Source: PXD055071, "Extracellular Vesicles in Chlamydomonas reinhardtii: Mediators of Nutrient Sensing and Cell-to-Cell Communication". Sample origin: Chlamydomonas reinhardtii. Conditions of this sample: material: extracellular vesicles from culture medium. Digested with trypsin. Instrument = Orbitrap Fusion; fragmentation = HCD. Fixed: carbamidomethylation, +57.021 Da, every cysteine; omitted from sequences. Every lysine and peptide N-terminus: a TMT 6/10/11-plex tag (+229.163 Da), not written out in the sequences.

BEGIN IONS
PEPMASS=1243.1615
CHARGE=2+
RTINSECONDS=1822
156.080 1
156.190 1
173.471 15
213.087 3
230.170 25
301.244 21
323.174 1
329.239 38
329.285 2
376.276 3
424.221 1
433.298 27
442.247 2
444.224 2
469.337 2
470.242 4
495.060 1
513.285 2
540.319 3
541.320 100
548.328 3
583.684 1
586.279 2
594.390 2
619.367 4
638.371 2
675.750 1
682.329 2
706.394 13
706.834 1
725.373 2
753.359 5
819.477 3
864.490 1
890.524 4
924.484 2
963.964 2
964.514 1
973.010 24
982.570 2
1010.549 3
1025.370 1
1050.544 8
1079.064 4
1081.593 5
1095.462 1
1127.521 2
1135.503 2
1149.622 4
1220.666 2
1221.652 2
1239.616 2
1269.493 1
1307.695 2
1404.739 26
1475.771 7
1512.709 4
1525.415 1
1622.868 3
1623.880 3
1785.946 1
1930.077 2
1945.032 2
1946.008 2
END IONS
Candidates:
1) VPDPPQFAPSAVCAISADGK | 99%
Formula: C105[13C]8H179N25[15N]2O33S; Error: -0.2 ppm; Intensity explained: 82%; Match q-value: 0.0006; Protein's organism: Chlamydomonas reinhardtii; Precursor neutral mass: 2484.308 Da
Interpreted peaks: internal-PD 213.087, tag ion 230.170, a1 301.244, internal-PPQ 323.174, b1 329.239, y1 376.276, y2 433.298, internal-PQFA 444.224, internal-PPQF 470.242, b3 541.320, y3 548.328, y4 619.367, b4 638.371, y5 706.394, y6 819.477, y7 890.524, y16++ 924.484, y17++ 973.010, b7 1010.549, y8 1050.544, y19++ 1079.064, b8 1081.593, y9 1149.622, y10 1220.666, y11 1307.695, y12 1404.739, y13 1475.771, y14 1622.868, y14 iso1 1623.880, y17 1945.032